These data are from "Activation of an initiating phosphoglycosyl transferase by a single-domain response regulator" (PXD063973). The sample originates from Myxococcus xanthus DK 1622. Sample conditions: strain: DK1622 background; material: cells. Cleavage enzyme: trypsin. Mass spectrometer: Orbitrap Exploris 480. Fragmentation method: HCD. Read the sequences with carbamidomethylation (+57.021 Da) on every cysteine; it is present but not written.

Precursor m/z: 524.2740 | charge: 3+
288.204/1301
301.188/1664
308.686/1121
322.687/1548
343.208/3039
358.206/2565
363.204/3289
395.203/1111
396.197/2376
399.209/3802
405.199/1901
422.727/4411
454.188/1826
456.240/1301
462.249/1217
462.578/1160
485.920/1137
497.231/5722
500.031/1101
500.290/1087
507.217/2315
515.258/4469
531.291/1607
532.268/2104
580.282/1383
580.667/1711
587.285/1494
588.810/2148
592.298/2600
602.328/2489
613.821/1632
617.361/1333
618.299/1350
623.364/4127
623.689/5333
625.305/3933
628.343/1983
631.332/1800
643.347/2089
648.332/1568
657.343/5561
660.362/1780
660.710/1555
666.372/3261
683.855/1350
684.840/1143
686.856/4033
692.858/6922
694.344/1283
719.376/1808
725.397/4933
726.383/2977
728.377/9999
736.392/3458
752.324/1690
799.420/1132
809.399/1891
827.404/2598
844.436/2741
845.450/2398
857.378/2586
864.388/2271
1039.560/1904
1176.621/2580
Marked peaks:
395.203 y4
399.209 b4
405.199 b8-H2O^2
532.268 y5
588.810 b11^2
625.305 b6
631.332 y6
648.332 b12-H2O^2
657.343 b12^2
683.855 b13-H2O^2
692.858 b13^2
719.376 b14-H2O^2
728.377 b14^2
809.399 b8-H2O
827.404 b8
845.450 y8
1039.560 b10
1176.621 b11
Best hit: RGQGPETTIVHHAAP
Posterior probability: 0.99
Modified residues: none
Elemental formula: C67H107N23O21
Calculated monoisotopic mass: 1569.8012 Da
Error: -0.6 ppm
Intensity explained: 34%
Backbone bonds with an ion: 10 of 14
Measured neutral mass: 1569.800 Da
Termini: one end was not made by the enzyme